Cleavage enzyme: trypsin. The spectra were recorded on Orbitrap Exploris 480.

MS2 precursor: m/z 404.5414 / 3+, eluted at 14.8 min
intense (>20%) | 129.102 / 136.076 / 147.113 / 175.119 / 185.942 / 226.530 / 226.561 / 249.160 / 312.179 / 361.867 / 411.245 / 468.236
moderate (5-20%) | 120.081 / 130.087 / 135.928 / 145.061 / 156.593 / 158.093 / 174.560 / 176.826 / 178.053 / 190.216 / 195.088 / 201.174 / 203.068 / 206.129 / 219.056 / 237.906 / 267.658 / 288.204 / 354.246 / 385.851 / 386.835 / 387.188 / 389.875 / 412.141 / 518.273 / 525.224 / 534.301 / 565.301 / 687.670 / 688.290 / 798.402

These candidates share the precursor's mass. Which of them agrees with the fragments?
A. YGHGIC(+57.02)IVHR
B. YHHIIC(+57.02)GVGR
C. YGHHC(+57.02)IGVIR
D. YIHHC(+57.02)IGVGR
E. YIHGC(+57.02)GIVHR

Best fit: E

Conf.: 0.99
Fragment matches: imm(Y) 136.08, y1+ 175.12, y3+ 411.25, y8++ 468.24, a2+ 249.16, y2+ 312.18, y7+ 798.40, y1-NH3+ 158.09, y3++ 206.13, int. HGC(+57.02)G 412.14, b6+ 688.29, y2++ 156.59